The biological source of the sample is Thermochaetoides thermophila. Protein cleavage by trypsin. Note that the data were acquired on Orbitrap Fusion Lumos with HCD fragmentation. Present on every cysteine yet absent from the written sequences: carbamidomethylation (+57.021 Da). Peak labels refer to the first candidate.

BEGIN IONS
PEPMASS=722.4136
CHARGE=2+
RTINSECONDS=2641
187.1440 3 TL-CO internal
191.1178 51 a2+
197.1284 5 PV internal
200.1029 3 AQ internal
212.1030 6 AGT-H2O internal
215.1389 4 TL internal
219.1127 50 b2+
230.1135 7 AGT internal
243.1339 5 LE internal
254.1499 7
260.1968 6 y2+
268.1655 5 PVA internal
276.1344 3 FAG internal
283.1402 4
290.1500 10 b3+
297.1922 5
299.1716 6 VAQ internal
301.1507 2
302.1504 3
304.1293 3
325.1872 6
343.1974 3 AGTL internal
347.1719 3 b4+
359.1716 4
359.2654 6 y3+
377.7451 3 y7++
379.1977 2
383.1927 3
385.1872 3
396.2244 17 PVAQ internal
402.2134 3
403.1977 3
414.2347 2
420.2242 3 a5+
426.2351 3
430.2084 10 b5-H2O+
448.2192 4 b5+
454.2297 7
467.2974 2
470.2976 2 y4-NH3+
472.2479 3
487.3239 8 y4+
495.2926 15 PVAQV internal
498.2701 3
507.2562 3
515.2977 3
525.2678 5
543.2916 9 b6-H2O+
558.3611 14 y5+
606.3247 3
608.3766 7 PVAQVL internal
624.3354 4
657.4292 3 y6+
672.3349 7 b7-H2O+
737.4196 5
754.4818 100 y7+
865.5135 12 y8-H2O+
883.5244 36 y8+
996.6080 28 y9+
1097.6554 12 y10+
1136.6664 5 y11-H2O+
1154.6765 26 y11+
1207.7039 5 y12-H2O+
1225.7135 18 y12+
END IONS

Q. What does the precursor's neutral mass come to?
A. Mass (neutral) 1442.813 Da, computed as (m/z − 1.00728) × 2.

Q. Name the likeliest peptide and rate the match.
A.
1. AFAGTLEPVAQVLK - near certain

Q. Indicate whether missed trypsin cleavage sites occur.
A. Missed cleavages: none.

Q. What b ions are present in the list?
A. b2, b3, b4 and b5.